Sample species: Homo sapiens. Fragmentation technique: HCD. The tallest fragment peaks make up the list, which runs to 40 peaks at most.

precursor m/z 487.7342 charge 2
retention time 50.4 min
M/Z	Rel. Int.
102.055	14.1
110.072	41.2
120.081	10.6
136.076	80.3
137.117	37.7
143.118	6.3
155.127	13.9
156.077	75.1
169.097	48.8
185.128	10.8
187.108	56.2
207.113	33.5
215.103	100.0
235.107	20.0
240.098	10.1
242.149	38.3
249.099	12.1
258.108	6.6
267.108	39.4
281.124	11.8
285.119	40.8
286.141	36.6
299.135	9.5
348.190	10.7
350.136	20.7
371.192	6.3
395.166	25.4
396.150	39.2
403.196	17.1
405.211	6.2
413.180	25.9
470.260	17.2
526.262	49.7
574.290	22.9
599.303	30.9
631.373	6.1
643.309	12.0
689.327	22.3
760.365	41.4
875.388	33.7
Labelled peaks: 156.08 y1+, 285.12 y2+, 413.18 y3+, 526.26 y4+, 689.33 y5+, 760.37 y6+, 875.39 y7+, 215.10 b2+, 286.14 b3+, 267.11 y2-H2O+, 395.17 y3-H2O+, 396.15 y3-NH3+, 187.11 a2+, 207.11 AY-CO internal, 235.11 AY internal, 240.10 QE-H2O internal, 242.15 IQ internal, 258.11 QE internal, 348.19 AYI internal, 350.14 DAY internal, 371.19 IQE internal, 405.21 YIQ internal, 102.06 imm(E), 110.07 imm(H), 136.08 imm(Y)
Best match: VDAYIQEH
Estimated confidence: near certain
Elemental formula: C43H63N11O15
Calculated mass: 973.4505 Da
Explained intensity: 77%
Bonds covered: 7 of 7
Protein match: Influenza virus NS1A-binding protein (IVNS1ABP, Q9Y6Y0)
Protein positions: 153-160
Organism: Homo sapiens
Residues whose order the peaks leave open: none